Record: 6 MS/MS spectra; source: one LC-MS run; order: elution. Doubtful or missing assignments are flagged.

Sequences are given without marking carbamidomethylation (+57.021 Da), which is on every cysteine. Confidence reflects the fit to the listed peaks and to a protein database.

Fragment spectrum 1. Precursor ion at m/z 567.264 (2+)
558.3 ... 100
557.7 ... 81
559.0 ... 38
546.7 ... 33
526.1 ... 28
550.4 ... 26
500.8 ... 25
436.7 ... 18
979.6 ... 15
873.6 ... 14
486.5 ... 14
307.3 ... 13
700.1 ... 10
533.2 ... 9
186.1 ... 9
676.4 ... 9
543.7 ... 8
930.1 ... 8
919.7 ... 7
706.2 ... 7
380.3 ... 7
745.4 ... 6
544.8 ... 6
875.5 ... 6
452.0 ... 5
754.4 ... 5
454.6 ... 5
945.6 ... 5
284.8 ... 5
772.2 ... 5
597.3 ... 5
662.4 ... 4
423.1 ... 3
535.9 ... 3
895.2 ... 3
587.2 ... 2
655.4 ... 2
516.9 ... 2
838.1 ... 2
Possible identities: unassigned

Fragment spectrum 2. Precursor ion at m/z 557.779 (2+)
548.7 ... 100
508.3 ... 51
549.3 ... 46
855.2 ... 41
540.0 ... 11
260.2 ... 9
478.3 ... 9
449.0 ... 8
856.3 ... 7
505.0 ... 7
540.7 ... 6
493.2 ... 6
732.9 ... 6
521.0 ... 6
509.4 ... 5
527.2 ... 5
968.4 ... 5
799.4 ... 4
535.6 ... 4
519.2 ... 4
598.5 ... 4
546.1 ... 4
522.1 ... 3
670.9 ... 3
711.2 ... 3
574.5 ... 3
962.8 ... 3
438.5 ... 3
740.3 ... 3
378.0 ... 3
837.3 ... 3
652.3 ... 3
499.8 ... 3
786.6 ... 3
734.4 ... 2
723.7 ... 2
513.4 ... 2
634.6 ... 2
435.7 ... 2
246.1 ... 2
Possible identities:
#1 SASASHQADIK (confidence 65%)
Ions assigned:
ion	m/z
b3	246.1
y2	260.2
p-H2O^2	548.7
y5	574.5
b7-NH3	652.3
y6	711.2
b8	740.3
b9-H2O	837.3
b9	855.2
b9 M+1	856.3
b10	968.4

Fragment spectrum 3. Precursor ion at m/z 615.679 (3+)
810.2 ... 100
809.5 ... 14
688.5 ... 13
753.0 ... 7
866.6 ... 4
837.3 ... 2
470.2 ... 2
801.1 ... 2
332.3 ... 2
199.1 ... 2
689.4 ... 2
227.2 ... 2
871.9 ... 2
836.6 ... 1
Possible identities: unidentified

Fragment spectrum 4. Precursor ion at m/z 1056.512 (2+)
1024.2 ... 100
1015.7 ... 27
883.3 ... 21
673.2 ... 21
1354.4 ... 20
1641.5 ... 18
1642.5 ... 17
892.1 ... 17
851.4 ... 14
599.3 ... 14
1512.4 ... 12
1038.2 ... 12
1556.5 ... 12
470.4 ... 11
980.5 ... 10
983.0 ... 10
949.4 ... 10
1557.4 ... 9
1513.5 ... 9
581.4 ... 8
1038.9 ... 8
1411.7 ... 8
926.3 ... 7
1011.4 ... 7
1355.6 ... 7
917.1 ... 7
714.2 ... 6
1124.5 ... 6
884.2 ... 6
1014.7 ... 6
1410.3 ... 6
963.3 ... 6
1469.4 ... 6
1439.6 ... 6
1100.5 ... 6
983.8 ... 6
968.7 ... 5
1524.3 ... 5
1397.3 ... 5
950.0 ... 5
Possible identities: none found

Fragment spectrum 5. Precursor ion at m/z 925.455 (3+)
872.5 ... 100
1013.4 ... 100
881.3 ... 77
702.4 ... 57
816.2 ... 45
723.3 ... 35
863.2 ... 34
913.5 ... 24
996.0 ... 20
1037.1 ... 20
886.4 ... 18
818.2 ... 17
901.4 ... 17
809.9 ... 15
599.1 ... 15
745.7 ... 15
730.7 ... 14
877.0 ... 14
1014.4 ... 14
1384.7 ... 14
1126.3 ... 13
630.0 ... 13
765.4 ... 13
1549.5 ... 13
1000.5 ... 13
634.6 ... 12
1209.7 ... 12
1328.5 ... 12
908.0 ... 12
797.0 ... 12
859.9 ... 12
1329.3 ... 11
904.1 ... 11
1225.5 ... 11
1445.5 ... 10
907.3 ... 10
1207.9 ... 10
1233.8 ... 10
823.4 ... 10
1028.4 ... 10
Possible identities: none found

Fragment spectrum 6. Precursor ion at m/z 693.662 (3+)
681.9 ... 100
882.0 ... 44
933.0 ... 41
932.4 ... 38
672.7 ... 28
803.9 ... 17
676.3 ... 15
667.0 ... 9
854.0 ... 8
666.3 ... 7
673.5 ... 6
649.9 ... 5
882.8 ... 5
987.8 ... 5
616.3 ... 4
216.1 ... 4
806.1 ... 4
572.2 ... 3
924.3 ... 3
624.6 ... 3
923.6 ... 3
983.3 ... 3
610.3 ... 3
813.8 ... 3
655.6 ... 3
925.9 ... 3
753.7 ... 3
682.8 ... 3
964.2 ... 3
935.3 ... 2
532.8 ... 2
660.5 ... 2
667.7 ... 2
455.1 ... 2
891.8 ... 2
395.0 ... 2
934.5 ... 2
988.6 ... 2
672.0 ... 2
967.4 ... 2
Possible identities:
#1 NTTGVTEEALKEFSM[Oxidation]MFK (confidence 45%)
#2 NTTGVTEEALKEFSMM[Oxidation]FK (confidence 45%)
Ions assigned (top candidate):
ion	m/z
b2	216.1
b5-H2O	455.1
y4	572.2
y13^2	803.9
y6	806.1
y15^2	882.0
y16^2	932.4
y7	935.3

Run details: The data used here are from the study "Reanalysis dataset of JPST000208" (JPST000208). In terms of species, the sample is from Homo sapiens. The sample: material: cultured cells; health: colorectal cancer; mixed cell lines: SW480 (non-metastatic) and SW620 (metastatic). Proteins were proteolysed with trypsin. Mass spectrometer: LTQ Orbitrap Velos. MS2 resolution: low (0.5 m/z tolerance).